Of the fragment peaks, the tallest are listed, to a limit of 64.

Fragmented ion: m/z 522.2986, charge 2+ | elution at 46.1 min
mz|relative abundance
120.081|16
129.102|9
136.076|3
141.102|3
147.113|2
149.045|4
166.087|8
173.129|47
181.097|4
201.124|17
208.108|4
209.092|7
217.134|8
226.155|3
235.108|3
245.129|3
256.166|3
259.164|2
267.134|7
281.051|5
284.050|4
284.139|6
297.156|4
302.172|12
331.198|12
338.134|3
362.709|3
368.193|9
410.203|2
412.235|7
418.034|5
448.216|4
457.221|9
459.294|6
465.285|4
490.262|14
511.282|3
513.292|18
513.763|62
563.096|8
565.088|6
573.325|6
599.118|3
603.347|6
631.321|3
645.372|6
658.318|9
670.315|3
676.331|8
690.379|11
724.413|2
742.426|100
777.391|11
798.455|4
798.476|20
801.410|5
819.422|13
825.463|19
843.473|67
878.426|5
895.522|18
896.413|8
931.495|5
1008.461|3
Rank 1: SLTPWKPSK [99%]
PTMs: none
Elemental formula: C49H78N12O13
Precursor error: +1.5 ppm
From protein: Protein EVI2B (EVI2B, P34910)
Residues: 271-279
Peak annotations:
129.102  y1-H2O
147.113  y1
173.129  a2
201.124  b2
226.155  int KP
284.139  int PW
302.172  b3
331.198  y3
362.709  y6-H2O^2
412.235  int PWK
459.294  y4
513.292  precursor-H2O^2
645.372  y5
724.413  y6-H2O
742.426  y6
825.463  y7-H2O
843.473  y7

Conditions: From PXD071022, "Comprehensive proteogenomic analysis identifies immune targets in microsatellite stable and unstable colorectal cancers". Species: Homo sapiens. The sample: material: primary tumor tissue (colon); clinical group: colorectal adenocarcinoma; extract: HLA class I peptides (W6/32 immunoprecipitation). No protease step here; the peptides were measured undigested. Spectra were acquired on Orbitrap Ascend.